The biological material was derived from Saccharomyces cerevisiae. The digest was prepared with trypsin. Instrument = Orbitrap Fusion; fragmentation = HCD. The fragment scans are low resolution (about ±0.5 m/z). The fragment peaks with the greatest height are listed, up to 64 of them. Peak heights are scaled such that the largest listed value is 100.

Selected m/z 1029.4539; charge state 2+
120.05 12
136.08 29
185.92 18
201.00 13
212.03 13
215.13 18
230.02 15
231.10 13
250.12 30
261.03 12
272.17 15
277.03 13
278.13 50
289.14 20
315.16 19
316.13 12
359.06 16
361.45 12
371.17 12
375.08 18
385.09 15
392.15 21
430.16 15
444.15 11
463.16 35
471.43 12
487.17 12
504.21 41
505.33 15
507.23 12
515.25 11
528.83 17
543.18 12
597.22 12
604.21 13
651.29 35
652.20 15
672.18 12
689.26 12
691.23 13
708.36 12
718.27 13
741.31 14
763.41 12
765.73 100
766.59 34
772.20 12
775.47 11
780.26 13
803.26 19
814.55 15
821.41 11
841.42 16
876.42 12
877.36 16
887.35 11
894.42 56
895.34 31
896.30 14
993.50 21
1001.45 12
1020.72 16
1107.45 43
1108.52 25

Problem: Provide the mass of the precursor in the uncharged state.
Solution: 2056.893 Da = 2 × (m/z − 1.00728).

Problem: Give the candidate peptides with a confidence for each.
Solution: NYNAEDLMNVNEFSQNR
Match probability: 99%
Also possible: none close

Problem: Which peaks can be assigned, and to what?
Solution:
| m/z | ion |
|---|---|
| 289.14 | y2 |
| 504.21 | y4 |
| 651.29 | y5 |
| 780.26 | y6 |
| 894.42 | y7 |
| 993.50 | y8 |
| 1107.45 | y9 |
| 278.13 | b2 |
| 392.15 | b3 |
| 463.16 | b4 |
| 487.17 | y4-17 |
| 876.42 | y7-18 |
| 877.36 | y7-17 |
| 261.03 | b2-17 |
| 375.08 | b3-17 |
| 689.26 | b6-18 |
| 803.26 | b7-17 |
| 250.12 | a2 |
| 1020.72 | precursor-18(2+) |
| 120.05 | immonium F |
| 136.08 | immonium Y |
| 505.33 | y4 13C |
| 652.20 | y5 13C |
| 895.34 | y7 13C |
| 1108.52 | y9 13C |